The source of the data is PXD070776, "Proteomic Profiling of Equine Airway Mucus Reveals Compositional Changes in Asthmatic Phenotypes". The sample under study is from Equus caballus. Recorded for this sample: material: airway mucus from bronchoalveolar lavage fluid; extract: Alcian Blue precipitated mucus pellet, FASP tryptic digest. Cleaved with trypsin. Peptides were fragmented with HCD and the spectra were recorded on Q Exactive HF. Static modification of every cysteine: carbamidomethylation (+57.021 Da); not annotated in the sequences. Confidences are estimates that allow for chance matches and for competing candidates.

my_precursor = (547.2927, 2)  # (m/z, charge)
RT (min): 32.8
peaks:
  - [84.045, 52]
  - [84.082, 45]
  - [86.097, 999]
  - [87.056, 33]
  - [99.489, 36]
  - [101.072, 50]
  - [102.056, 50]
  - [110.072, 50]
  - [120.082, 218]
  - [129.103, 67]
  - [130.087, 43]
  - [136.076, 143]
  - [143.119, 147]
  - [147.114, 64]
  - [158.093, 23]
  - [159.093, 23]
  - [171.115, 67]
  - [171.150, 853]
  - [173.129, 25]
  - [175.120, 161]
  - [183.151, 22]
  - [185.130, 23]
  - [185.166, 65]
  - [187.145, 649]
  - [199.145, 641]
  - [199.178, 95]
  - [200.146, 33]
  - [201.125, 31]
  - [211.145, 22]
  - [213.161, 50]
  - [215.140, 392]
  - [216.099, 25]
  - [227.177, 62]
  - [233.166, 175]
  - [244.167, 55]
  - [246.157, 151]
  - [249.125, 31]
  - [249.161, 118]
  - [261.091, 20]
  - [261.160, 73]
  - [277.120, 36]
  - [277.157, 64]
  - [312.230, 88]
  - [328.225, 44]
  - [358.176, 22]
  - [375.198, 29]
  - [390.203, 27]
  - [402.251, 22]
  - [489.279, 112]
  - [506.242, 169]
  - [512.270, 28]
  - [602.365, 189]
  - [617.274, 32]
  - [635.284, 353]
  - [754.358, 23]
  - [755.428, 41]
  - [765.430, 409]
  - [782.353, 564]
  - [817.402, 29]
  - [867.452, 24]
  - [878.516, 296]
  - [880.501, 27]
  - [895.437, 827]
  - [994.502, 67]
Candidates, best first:
1. VVLFEMEAR	99%
Mods: none | Chemical formula: C49H80N12O14S | Calculated monoisotopic mass: 1092.5638 Da | Precursor neutral mass: 1092.571 Da | Stretches of unproven order: none
Fragment ions:
84.045 → Imm-E-H2O
86.097 → Imm-L/I
102.056 → Imm-E
120.082 → Imm-F
158.093 → y1-NH3
171.150 → a2
175.120 → y1
185.166 → int(VL-CO)
199.145 → b2
200.146 → b2 isotope
213.161 → int(VL)
233.166 → int(LF-CO)
246.157 → y2
249.125 → int(FE-CO)
261.091 → int(EM)
261.160 → int(LF)
277.120 → int(FE)
312.230 → b3
358.176 → y3-NH3
375.198 → y3
390.203 → int(LFE)
506.242 → y4
617.274 → y5-H2O
635.284 → y5
782.353 → y6
895.437 → y7
994.502 → y8